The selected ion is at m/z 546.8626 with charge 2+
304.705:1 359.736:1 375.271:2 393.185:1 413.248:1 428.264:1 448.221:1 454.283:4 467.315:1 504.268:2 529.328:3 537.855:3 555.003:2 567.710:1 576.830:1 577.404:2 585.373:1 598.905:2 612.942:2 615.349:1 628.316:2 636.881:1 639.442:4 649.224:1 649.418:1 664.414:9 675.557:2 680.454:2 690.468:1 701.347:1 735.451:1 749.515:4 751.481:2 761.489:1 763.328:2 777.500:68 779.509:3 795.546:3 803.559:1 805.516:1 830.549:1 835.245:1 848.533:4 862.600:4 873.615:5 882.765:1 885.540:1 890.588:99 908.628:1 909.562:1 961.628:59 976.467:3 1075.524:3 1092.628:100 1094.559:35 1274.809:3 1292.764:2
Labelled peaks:
y(6)	639.44
y(7)	795.55
y(8)	908.63
b(4)	454.28
b(6)	664.41
b(7)	777.50
b(8)	890.59
b(9)	961.63
a(7)	749.52
a(8)	862.60
prec-H2O^2	537.86
int(PLRPLL)	690.47
Match: SPLRPLLLAL - confident, 99%
Modifications: none; Theoretical neutral mass: 1091.7067 Da; Precursor error: +3.6 ppm; Cleavages seen: 7 of 9; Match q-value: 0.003; Order not shown by the fragments: S1-P2, P5-L6

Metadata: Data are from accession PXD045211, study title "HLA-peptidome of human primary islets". Origin (species): Homo sapiens. The sample: material: pancreatic islets; clinical group: non-diabetic donor; treatment: none (untreated); extract: HLA class I-bound peptides (W6/32 immunoprecipitation). Which protease was used? None; the peptides were measured undigested. The instrument used was timsTOF SCP.